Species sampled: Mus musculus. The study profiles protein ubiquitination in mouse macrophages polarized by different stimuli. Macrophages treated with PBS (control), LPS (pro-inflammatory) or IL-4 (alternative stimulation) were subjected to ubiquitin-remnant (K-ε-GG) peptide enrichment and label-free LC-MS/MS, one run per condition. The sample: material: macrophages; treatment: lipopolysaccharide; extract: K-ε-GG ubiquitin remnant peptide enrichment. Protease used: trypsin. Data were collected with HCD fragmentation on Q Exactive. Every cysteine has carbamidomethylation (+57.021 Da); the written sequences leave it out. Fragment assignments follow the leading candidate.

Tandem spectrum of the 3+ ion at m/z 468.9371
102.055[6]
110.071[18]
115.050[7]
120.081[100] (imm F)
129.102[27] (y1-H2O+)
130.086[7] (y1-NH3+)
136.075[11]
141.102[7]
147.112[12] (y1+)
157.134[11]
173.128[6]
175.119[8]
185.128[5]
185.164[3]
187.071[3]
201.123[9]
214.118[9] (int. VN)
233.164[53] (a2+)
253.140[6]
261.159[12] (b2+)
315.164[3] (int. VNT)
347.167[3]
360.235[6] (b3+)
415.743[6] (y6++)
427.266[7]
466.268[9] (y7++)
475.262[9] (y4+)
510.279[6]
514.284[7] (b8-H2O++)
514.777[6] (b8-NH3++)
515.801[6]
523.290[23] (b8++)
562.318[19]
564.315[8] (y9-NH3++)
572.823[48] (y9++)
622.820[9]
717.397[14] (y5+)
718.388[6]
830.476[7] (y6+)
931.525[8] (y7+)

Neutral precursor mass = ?
Applying (m/z − 1.00728) × 3 yields 1403.789 Da.

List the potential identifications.
FIVNTLK(+114.04)DGRK 99%